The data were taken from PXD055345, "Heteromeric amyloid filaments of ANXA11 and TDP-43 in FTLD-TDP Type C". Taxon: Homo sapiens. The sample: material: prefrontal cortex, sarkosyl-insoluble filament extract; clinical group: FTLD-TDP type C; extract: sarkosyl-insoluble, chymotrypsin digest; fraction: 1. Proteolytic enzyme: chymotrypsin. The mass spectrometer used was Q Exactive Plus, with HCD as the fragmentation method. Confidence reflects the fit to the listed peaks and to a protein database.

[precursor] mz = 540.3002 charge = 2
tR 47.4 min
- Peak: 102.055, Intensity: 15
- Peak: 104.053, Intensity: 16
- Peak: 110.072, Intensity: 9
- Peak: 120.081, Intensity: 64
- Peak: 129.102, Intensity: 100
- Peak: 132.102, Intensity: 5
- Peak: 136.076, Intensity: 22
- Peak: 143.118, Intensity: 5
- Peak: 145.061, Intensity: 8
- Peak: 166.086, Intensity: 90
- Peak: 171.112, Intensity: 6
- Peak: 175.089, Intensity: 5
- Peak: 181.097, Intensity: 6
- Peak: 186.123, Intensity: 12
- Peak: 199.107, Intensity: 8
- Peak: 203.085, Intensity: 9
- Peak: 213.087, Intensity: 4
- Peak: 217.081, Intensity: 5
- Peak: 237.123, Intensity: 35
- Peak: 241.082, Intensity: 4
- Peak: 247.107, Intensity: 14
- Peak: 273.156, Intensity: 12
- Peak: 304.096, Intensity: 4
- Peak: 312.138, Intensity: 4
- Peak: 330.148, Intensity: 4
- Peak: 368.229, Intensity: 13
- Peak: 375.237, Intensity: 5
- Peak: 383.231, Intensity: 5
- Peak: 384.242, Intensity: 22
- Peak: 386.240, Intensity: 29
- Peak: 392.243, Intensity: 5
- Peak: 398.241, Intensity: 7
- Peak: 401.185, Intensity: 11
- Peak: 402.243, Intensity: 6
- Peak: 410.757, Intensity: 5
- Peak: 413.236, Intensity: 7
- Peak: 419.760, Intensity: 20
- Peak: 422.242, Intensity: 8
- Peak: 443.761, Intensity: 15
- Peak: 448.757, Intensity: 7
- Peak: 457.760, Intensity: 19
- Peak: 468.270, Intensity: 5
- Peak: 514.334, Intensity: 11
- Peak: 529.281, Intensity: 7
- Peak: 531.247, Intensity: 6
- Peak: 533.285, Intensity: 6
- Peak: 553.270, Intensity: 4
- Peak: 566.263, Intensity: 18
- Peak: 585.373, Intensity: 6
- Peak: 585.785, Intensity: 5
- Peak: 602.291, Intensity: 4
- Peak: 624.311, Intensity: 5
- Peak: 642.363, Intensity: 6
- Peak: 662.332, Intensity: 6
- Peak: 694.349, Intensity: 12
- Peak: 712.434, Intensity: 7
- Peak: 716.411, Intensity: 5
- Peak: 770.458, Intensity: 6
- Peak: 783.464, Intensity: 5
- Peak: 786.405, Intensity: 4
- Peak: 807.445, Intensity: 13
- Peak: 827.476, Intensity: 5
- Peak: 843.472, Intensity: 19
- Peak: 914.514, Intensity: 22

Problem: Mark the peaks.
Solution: 166.086 y1+ +F, 237.123 y2+ +A, 566.263 y5+ +PTM, 807.445 y7+ +LK, 468.270 y8++ +K, 145.061 b2+ +SG, 273.156 b3+ +K, 386.240 b4+ +L, 514.334 b5+ +K, 712.434 b7+ +PT, 843.472 b8+ +M, 422.242 b8++, 914.514 b9+ +A, 457.760 b9++, 368.229 b4-H2O+, 413.236 b8-H2O++, 448.757 b9-H2O++, 171.112 int(PT-CO), 175.089 int(MA-CO), 181.097 int(PT-H2O), 186.123 int(GK), 199.107 int(PT), 203.085 int(MA), 312.138 int(PTM-H2O), 330.148 int(PTM), 401.185 int(PTMA), 104.053 imm(M), 120.081 imm(F)

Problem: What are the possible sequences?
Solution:
1. SGKLKPTMAF: 99%